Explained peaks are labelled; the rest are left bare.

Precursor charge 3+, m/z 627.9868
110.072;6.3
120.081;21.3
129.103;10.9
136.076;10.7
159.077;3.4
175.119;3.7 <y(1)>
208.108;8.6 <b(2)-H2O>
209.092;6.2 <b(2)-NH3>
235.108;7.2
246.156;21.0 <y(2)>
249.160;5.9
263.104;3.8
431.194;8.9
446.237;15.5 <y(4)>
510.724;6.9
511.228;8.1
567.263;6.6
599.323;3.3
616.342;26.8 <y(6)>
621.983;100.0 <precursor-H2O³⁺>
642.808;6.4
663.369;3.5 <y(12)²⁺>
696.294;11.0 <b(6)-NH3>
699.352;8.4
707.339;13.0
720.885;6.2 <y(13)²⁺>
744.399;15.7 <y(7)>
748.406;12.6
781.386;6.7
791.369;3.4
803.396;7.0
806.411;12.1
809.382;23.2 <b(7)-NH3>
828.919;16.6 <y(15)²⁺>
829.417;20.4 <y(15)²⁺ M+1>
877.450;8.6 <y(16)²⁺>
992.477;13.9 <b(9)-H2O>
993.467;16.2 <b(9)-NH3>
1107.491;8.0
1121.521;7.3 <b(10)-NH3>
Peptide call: QPSEDRLPSQQGLAEAR
Confidence in the match: 0.99
Close rivals: none
Elemental formula: C77H128N26O29
Precursor error: +2.4 ppm
Bond coverage: 9 of 16
Neutral mass: 1880.939 Da

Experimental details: Species sampled: Homo sapiens. How were the ions fragmented? By HCD.